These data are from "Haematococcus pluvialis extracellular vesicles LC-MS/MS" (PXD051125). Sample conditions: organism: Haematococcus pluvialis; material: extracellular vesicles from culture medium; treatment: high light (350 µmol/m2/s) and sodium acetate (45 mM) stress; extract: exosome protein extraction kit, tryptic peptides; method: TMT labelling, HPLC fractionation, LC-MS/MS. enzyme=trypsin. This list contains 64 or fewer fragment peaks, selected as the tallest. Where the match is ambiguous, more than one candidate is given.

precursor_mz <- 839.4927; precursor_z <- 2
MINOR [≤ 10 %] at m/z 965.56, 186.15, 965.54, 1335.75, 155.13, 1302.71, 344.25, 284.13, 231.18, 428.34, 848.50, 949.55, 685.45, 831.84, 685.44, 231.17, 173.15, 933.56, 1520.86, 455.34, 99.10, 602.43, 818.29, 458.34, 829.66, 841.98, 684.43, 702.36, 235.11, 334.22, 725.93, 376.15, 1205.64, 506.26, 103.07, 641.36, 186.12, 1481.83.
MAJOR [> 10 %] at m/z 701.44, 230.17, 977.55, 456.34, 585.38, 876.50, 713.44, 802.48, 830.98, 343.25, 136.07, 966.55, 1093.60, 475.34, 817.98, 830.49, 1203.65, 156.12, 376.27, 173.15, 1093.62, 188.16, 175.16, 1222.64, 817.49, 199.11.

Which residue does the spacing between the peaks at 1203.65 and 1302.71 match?
With a residue mass of 99.07, valine (V) matches the gap of 99.06.

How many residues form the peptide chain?
Number of residues: 10.

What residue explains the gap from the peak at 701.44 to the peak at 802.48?
The gap amounts to 101.04; the matching residue is threonine (T) at residue mass 101.05.

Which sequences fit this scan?
(tmt)-LIEQYTPEVK(tmt)
How sure: confident, 99%

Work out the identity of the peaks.
701.44 (y4), 230.17 (intact tag), 977.55 (b6), 456.34 (b2), 585.38 (b3), 876.50 (b5), 713.44 (b4), 802.48 (y5), 830.98 (parent-NH3^2), 343.25 (b1), 136.07 (immonium Y), 1093.60 (y7), 475.34 (y2), 830.49 (parent-H2O^2), 1203.65 (b8), 376.27 (y1), 1222.64 (y8), 199.11 (internal TP), 965.56 (y6), 1335.75 (y9), 1302.71 (b9), 428.34 (a2), 685.44 (a4), 1205.64 (y8-NH3)

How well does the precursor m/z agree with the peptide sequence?
The expected m/z is 839.4950, making the error -2.8 ppm.

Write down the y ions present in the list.
y1, y2, y4, y5, y6, y7, y8 and y9.

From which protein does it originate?
ATP synthase subunit alpha, chloroplastic (atpA, A0A0S2IDE6, Haematococcus lacustris), residues 16 to 25 (other genes whose proteins hold it: 1).